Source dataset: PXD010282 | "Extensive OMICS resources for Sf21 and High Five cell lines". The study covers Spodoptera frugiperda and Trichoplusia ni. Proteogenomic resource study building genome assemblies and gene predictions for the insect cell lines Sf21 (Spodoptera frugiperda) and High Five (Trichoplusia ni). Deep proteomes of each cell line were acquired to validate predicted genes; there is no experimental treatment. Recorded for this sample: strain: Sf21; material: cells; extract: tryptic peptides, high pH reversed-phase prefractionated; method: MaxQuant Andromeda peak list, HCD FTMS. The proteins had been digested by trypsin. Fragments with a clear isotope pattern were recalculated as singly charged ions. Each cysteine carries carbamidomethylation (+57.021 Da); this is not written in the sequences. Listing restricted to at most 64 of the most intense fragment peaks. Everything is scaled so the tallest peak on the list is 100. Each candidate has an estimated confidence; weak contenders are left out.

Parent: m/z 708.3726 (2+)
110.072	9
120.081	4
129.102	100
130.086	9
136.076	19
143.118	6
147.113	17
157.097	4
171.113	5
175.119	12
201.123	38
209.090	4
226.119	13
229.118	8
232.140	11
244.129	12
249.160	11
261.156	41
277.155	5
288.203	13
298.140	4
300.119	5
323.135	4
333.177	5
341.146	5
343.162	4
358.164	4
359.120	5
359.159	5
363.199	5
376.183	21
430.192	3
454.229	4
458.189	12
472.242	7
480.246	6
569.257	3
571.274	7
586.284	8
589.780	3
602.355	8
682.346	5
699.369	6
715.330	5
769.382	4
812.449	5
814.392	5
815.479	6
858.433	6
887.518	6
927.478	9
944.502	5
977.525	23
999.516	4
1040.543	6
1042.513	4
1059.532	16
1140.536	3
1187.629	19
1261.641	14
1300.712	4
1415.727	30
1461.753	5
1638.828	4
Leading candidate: DIKDENVIIDNK
Confidence in the match: favoured
Lower-ranked matches: DIKDNEVIIDNK, outside chance
The order of two neighbouring residues is in doubt.
Peak assignments (top candidate): 129.102: y1-H2O, 130.086: y1-NH3, 147.113: y1, 201.123: a2, 229.118: b2, 244.129: y2-NH3, 261.156: y2, 343.162: int(ENV), 358.164: b6^2+, 359.120: int(DEN), 359.159: y3-NH3, 376.183: y3, 454.229: b4-H2O, 458.189: int(DENV), 472.242: b4, 602.355: y5, 699.369: parent-H2O^2+, 715.330: b6, 814.392: b7, 927.478: b8, 944.502: y8, 1042.513: y9-NH3, 1059.532: y9, 1187.629: y10, 1300.712: y11